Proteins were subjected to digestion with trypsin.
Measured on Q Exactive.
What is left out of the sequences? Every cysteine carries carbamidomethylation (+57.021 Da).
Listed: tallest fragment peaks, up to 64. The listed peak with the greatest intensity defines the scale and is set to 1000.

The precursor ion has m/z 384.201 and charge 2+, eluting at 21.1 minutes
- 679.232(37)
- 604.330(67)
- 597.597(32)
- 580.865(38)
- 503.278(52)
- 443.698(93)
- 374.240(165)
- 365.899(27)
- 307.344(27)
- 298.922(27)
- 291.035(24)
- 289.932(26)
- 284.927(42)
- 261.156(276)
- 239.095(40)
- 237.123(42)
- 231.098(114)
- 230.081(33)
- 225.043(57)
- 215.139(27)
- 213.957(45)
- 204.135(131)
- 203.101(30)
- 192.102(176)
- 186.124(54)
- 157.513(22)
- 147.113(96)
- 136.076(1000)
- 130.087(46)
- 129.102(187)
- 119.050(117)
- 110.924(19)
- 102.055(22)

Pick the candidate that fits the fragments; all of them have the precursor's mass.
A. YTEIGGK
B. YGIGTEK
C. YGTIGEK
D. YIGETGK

Best fit: A
The counts of b and y ions that match are 6 for A, 2 for B, 2 for C and 3 for D.

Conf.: almost certain
Assigned peaks:
m/z 102.06: immonium E
m/z 129.10: y1-H2O
m/z 130.09: y1-NH3
m/z 136.08: immonium Y
m/z 147.11: y1
m/z 186.12: y2-H2O
m/z 203.10: int TE-CO
m/z 204.14: y2
m/z 231.10: int TE
m/z 237.12: a2
m/z 261.16: y3
m/z 374.24: y4
m/z 503.28: y5
m/z 604.33: y6